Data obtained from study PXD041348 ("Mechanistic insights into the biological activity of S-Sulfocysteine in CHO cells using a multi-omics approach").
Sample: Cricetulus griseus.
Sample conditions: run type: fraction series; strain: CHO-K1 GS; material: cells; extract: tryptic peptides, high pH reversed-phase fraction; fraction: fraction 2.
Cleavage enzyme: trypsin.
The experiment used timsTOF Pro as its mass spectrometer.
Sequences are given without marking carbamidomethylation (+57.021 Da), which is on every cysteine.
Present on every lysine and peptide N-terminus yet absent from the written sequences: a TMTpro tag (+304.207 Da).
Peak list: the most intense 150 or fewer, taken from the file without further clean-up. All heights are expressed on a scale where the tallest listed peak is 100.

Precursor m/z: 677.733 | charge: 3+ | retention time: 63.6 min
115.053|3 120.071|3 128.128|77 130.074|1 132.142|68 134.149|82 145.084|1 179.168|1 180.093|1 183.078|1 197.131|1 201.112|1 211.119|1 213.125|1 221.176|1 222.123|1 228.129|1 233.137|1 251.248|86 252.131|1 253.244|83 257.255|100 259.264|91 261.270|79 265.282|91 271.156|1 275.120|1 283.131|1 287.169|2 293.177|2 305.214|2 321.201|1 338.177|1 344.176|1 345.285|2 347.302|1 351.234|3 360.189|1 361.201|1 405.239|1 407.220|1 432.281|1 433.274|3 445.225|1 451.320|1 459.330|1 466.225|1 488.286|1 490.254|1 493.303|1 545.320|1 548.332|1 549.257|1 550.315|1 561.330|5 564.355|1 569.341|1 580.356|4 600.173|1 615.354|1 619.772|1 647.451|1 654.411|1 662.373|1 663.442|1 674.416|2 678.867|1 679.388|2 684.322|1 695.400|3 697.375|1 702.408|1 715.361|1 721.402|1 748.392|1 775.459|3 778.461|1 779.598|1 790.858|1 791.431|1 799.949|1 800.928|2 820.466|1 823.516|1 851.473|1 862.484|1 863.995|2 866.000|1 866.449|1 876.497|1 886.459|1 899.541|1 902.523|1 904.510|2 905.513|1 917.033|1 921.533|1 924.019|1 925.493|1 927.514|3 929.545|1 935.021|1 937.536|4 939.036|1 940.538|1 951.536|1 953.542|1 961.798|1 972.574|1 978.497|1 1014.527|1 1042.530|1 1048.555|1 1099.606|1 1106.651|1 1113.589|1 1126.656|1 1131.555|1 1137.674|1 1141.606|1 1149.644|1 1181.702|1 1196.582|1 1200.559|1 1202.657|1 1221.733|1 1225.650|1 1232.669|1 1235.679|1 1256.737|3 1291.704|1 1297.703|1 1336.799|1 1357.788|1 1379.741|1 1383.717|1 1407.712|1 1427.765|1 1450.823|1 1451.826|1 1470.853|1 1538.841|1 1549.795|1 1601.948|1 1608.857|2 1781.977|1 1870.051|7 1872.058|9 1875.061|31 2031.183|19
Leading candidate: QQITEKDEK
Posterior probability: 90%
Other contenders: none close
Modified residues: only the fixed ones
Chemical formula: C70[13C]21H154N16[15N]6O28
Calculated mass: 2030.1830 Da
Explained intensity: 29%
Cleavages seen: 8 of 8
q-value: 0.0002
Neutral mass: 2030.177 Da
Peaks accounted for: 451.320 (y1), 580.356 (y2), 695.400 (y3), 564.355 (y4^2), 1256.737 (y5), 1357.788 (y6), 679.388 (y6^2), 1470.853 (y7), 433.274 (b1), 561.330 (b2), 674.416 (b3), 775.459 (b4), 904.510 (b5), 1336.799 (b6), 1451.826 (b7), 2031.183 (precursor), 305.214 (whole tag), 128.128 (tag reporter), 132.142 (tag reporter), 134.149 (tag reporter), 905.513 (b5+i)